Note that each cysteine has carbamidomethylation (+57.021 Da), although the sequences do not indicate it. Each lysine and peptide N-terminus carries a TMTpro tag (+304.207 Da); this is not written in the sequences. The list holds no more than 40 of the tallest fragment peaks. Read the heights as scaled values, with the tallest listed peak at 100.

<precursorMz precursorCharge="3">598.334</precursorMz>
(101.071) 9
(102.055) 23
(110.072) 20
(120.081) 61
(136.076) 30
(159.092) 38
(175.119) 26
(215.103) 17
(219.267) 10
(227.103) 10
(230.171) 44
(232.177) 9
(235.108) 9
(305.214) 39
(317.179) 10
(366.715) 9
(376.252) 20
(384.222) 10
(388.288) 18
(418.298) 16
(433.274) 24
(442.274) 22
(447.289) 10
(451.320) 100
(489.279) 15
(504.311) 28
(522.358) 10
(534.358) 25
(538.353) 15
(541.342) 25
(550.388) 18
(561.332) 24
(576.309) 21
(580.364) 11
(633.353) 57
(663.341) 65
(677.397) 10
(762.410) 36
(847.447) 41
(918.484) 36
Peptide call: QAEVDALVSSGGSIR (0.90)
Theoretical neutral mass: 1791.9651 Da
Share of listed intensity explained: 41%
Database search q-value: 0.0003
Observed mass: 1791.980 Da
Order taken from the database: V4-D5, G11-I14
Peak annotations:
(101.071) 9 (Imm-Q)
(102.055) 23 (Imm-E)
(110.072) 20 (?)
(120.081) 61 (?)
(136.076) 30 (?)
(159.092) 38 (?)
(175.119) 26 (y1)
(215.103) 17 (?)
(219.267) 10 (?)
(227.103) 10 (?)
(230.171) 44 (?)
(232.177) 9 (?)
(235.108) 9 (?)
(305.214) 39 (intact tag)
(317.179) 10 (?)
(366.715) 9 (?)
(376.252) 20 (?)
(384.222) 10 (?)
(388.288) 18 (?)
(418.298) 16 (?)
(433.274) 24 (b1)
(442.274) 22 (?)
(447.289) 10 (?)
(451.320) 100 (?)
(489.279) 15 (y5)
(504.311) 28 (b2)
(522.358) 10 (?)
(534.358) 25 (?)
(538.353) 15 (?)
(541.342) 25 (?)
(550.388) 18 (?)
(561.332) 24 (?)
(576.309) 21 (y6)
(580.364) 11 (?)
(633.353) 57 (b3)
(663.341) 65 (y7)
(677.397) 10 (?)
(762.410) 36 (y8)
(847.447) 41 (b5)
(918.484) 36 (b6)

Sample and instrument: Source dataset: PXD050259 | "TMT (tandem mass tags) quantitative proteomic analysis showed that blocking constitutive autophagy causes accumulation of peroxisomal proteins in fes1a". Material from Arabidopsis thaliana was analysed. The peptides come from proteins digested with trypsin. Spectra were acquired by HCD fragmentation; the instrument was Q Exactive HF.